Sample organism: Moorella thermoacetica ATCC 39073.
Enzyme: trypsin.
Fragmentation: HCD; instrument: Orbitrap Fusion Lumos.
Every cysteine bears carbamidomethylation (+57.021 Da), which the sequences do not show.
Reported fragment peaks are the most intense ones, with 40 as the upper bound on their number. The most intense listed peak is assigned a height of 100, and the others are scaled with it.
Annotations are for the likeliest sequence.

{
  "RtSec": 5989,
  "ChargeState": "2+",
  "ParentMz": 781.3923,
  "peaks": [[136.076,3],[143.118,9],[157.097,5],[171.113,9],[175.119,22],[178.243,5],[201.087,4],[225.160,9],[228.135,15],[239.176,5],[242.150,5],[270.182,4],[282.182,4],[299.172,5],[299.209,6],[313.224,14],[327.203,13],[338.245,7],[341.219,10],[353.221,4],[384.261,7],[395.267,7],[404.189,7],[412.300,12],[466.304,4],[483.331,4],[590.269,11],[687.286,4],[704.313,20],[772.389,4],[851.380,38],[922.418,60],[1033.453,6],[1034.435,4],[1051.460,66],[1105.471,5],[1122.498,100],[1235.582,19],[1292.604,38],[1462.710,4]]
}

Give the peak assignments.
- 143.118: int(GL-CO)
- 157.097: b2
- 171.113: int(GL)
- 175.119: y1
- 201.087: int(AE)
- 228.135: int(GLG)
- 242.150: int(GLA)
- 270.182: b3
- 299.209: a4
- 327.203: b4
- 341.219: int(GLGL)
- 404.189: y3
- 590.269: y4
- 687.286: y5-NH3
- 704.313: y5
- 772.389: parent-H2O^2+
- 851.380: y6
- 922.418: y7
- 1033.453: y8-H2O
- 1034.435: y8-NH3
- 1051.460: y8
- 1105.471: y9-NH3
- 1122.498: y9
- 1235.582: y10
- 1292.604: y11
- 1462.710: y13

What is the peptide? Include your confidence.
VGLGLAEAFNWNDR (prob. 0.99)

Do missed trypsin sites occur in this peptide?
No missed sites.

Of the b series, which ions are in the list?
b2, b3 and b4.

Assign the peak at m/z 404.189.
The ion y3 gives the peak at m/z 404.189; it corresponds to the last 3 residues (NDR), charge 1+.